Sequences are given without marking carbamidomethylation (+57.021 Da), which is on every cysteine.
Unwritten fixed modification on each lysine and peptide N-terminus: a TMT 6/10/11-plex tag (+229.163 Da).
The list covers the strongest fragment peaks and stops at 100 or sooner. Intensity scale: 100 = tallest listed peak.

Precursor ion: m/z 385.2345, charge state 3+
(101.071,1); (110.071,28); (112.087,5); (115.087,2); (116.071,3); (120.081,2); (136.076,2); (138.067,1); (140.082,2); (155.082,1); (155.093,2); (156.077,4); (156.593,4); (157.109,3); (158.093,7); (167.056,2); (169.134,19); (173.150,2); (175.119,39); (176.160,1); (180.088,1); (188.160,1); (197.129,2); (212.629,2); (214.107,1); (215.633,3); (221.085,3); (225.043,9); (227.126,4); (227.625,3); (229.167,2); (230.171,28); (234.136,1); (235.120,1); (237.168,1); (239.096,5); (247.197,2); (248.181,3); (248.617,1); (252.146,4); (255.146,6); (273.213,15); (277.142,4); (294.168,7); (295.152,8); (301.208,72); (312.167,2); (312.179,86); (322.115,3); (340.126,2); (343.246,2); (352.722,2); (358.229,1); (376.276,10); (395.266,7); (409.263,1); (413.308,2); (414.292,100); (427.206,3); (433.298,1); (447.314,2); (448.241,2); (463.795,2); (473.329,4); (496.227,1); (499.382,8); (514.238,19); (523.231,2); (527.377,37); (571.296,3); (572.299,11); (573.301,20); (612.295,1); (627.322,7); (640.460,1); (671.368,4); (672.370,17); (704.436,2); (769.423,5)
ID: ALLLSDHR
Reliability: 99%
Other candidates: none
Calculated monoisotopic mass: 1152.6818 Da
Mass error: -0.1 ppm
Share of listed intensity explained: 70%
Backbone bonds with an ion: 7 of 7
Source protein: Inactive histone-lysine N-methyltransferase 2E (KMT2E, Q8IZD2)
Protein positions: 1269-1276
Observed mass: 1152.682 Da
Order taken from the database: none
Matched peaks:
414.292 → b2
312.179 → y2
301.208 → b1
175.119 → y1
527.377 → b3
230.171 → whole tag
110.071 → H immonium
514.238 → y4
273.213 → a1
499.382 → a3
295.152 → y2-NH3
294.168 → y2-H2O
158.093 → y1-NH3
627.322 → y5
112.087 → R-NH3 immonium
156.593 → y2++
157.109 → y1-H2O
322.115 → SDH-H2O internal
427.206 → y3
340.126 → SDH internal
248.617 → y4-H2O++
496.227 → y4-H2O
640.460 → b4
214.107 → y3++

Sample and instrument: Sample origin: Homo sapiens. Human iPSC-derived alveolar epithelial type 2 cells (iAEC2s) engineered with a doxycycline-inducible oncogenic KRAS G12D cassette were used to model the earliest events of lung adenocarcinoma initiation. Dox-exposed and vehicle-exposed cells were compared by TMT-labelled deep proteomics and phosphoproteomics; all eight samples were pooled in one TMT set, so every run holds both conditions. Proteins were proteolysed with trypsin. The instrument was Q Exactive HF-X. The peak lists were processed by MaxQuant, which moves fragments of known charge to their 1+ m/z.